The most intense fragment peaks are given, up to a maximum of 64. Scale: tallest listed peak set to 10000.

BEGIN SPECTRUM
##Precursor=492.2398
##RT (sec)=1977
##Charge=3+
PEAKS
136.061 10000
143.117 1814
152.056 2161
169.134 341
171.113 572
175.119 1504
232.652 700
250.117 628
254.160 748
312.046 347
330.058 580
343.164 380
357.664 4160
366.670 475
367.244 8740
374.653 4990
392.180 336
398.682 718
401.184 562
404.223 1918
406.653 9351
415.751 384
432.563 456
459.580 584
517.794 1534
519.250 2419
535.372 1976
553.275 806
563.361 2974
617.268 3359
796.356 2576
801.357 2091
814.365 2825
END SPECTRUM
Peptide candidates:
* RPLPVES(ph)PDTQR, 99%
PTMs: phosphorylation on S7
Elemental formula: C59H100N19O23P
Error: -0.1 ppm
Explained intensity: 34%
Bonds covered: 7 of 11
From protein: Krueppel-like factor 3 (KLF3, P57682)
Protein positions: 244-255
Taxon: Homo sapiens
Measured neutral mass: 1473.698 Da
Peak labels: 175.119: y1, 232.652: b4++, 254.160: b2, 343.164: y6-H3PO4++, 367.244: b3, 404.223: y3, 459.580: parent-H3PO4+++, 519.250: y4, 535.372: a5, 563.361: b5, 814.365: y7-H3PO4

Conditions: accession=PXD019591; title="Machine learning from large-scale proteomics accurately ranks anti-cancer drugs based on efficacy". Material from Homo sapiens was analysed. Conditions of this sample: material: cancer cell line. Proteolysis was carried out with trypsin. What were the spectra measured on? Q Exactive Plus.